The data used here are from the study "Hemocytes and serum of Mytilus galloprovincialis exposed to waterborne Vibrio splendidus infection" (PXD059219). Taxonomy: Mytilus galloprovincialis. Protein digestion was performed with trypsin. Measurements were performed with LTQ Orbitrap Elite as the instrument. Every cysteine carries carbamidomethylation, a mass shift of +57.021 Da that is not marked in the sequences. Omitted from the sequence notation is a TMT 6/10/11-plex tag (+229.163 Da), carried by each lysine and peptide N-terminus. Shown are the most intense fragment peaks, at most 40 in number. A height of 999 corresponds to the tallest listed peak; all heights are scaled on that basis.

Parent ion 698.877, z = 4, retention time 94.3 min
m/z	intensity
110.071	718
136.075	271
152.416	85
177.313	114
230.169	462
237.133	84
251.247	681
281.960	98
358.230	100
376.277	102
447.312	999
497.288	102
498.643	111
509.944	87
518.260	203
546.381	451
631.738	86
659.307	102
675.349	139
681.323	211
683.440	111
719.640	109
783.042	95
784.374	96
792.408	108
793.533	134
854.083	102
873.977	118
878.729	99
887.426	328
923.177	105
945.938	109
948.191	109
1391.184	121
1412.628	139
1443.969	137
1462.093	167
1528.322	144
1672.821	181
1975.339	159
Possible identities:
  QCYPDDSKDIIQSTHVAK | 90%
Monoisotopic mass: 2791.4783 Da
Intensity explained: 54%
Backbone bonds with an ion: 8 of 17
Protein: Apple domain-containing protein (MGAL_10B049696, A0A8B6CCQ6)
Residues whose order the peaks leave open: P4-D9, I10-T14
Explained peaks: 110.071 (H immonium) | 136.075 (Y immonium) | 230.169 (cleaved tag) | 237.133 (int HV) | 358.230 (b(1)) | 376.277 (y(1)) | 447.312 (y(2)) | 518.260 (b(2)) | 546.381 (y(3)) | 675.349 (int DDSK) | 681.323 (b(3)) | 683.440 (y(4)) | 784.374 (b(9) 2+) | 887.426 (int PDDSKD)